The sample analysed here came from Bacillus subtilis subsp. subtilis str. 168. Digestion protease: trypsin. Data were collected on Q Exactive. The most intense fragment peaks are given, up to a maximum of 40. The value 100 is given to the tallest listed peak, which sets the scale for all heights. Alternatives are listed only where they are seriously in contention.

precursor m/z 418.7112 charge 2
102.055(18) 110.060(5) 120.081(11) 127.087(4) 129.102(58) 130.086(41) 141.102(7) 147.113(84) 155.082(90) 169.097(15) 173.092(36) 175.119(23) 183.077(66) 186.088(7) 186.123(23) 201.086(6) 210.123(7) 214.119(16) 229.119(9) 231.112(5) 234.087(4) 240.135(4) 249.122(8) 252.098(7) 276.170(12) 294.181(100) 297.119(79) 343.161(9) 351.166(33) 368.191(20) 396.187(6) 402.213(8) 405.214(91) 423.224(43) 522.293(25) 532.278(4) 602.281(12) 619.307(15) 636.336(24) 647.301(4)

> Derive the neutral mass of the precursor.
In daltons, 835.408, from (m/z − 1.00728) × 2.

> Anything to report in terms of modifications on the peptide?
No, none.

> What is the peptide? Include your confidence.
EANVEFK (prob. 99%)

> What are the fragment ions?
y2: 294.181
y3-H2O: 405.214
y1: 147.113
b3-H2O: 297.119
b2-H2O: 183.077
y1-H2O: 129.102
y3: 423.224
y1-NH3: 130.086
a2: 173.092
y4: 522.293
y5: 636.336
internal NV-CO: 186.123
a1: 102.055
internal NV: 214.119
y5-NH3: 619.307
y2-H2O: 276.170
F immonium: 120.081
internal NVE: 343.161
internal VE: 229.119
internal AN: 186.088
b2: 201.086
b4-H2O: 396.187

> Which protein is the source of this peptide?
Large ribosomal subunit protein uL10 (rplJ, P42923), residues 47 to 53.

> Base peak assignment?
Peak m/z 294.181 -> y2: the last 2 residues (FK), charge 1+.

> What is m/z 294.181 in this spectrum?
The peak at m/z 294.181 is assigned to y2, which represents the last 2 residues (FK), charge 1+.

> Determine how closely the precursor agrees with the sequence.
+0.3 ppm, based on a calculated m/z of 418.7111.